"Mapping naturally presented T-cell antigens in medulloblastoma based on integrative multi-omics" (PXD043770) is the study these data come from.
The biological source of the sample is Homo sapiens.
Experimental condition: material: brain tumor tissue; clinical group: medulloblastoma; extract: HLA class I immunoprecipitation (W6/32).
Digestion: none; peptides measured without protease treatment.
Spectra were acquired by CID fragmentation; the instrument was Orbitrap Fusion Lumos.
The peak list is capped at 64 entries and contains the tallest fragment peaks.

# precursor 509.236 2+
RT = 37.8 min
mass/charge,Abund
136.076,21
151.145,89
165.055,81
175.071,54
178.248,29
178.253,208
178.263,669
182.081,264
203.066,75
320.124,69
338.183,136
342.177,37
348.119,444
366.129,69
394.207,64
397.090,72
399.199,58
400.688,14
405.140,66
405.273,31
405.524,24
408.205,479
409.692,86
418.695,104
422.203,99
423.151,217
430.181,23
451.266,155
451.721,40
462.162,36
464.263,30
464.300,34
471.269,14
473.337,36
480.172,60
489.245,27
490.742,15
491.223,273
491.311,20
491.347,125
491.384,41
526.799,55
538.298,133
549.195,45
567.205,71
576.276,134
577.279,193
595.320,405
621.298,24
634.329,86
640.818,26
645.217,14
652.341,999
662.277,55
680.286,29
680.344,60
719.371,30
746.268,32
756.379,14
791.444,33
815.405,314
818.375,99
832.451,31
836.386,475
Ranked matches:
#1 DSYGGSLRY (confidence 99%)
Formula: C44H64N12O16
Share of listed intensity explained: 65%
Bond coverage: 8 of 8
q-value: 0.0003
Source protein: Basement membrane-specific heparan sulfate proteoglycan core protein (HSPG2, P98160)
Residues whose order the peaks leave open: none
Identified fragments:
182.081 y1
338.183 y2
451.266 y3
538.298 y4
595.320 y5
652.341 y6
815.405 y7
408.205 y7^2+
451.721 y8^2+
203.066 b2
366.129 b3
423.151 b4
480.172 b5
567.205 b6
680.286 b7
836.386 b8
418.695 b8^2+
634.329 y6-H2O
399.199 y7-H2O^2+
348.119 b3-H2O
405.140 b4-H2O
462.162 b5-H2O
549.195 b6-H2O
662.277 b7-H2O
818.375 b8-H2O
409.692 b8-H2O^2+
175.071 a2
136.076 imm(Y)